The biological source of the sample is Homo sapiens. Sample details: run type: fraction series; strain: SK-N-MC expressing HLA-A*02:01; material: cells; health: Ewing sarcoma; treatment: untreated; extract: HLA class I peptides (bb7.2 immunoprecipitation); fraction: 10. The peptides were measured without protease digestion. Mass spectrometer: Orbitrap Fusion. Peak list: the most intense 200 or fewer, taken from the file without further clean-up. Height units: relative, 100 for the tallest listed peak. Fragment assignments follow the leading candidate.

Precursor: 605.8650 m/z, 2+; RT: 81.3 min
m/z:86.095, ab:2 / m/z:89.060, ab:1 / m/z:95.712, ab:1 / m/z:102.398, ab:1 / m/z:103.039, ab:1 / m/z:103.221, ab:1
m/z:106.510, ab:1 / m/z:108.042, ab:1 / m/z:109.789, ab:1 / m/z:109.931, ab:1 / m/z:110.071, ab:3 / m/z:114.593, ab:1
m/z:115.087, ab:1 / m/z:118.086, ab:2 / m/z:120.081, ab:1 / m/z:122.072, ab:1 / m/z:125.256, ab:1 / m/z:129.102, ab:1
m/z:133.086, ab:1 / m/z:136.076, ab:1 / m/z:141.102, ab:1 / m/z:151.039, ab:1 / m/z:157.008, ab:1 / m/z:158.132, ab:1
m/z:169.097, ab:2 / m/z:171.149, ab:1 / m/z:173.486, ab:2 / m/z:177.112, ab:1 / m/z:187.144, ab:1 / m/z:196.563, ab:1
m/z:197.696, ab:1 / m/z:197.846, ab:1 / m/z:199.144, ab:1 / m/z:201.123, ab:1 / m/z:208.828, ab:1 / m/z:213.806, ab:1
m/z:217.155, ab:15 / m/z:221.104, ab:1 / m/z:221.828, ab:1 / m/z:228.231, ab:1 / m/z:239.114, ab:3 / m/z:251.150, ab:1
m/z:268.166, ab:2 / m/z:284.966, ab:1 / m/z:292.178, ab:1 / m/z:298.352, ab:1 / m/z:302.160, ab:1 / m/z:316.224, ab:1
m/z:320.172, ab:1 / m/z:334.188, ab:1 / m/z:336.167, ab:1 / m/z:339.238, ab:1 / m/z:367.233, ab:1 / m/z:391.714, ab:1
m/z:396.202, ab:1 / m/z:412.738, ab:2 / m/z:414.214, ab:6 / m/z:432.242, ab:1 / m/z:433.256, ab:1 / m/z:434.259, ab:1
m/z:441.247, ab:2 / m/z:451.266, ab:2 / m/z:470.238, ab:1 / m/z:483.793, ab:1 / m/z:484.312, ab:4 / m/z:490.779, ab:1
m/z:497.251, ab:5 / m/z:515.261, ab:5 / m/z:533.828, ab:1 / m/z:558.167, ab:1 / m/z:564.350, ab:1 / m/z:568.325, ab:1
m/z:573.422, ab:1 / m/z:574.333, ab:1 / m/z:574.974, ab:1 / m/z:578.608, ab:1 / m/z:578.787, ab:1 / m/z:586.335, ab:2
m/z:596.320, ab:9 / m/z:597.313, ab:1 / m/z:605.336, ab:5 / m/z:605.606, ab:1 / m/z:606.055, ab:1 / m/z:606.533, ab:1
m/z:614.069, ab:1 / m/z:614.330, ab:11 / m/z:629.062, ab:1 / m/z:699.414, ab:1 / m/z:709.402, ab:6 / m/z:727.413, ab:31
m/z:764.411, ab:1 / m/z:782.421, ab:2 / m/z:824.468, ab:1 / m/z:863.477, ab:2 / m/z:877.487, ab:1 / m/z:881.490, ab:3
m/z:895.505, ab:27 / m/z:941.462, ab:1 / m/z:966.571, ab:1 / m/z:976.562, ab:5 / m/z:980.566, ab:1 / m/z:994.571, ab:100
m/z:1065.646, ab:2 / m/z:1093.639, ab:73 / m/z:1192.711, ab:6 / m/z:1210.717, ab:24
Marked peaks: y1 +V = 118.086, y2 +V = 217.155, y3 +V = 316.224, y5 +PA = 484.312, b3 +YLH = 414.214, b4 +T = 515.261, b5 +V = 614.330, b6 +I = 727.413, b7 +P = 824.468, b7^2 = 412.738, b8 +A = 895.505, b9 +V = 994.571, b10 +V = 1093.639, y2-H2O = 199.144, b3-H2O = 396.202, b4-H2O = 497.251, b5-H2O = 596.320, b6-H2O = 709.402, b8-H2O = 877.487, b9-H2O = 976.562, a5 = 586.335, a6 = 699.414, a9 = 966.571, a10 = 1065.646, p = 1210.717, PA-CO internal = 141.102, PA internal = 169.097, TV internal = 201.123, HT-H2O internal = 221.104, HT internal = 239.114, LH internal = 251.150, PAV internal = 268.166, PAVV internal = 367.233, LHTV internal = 451.266, immonium L/I = 86.095, immonium H = 110.071, immonium Y = 136.076
Putative peptide: YLHTVIPAVVV
Reliability: very strong, 99%
Other candidates: none found
Formula: C59H95N13O14
Precursor mass error: +2.7 ppm
Explained intensity: 85%
Backbone bonds with an ion: 8 of 10
Neutral mass: 1209.715 Da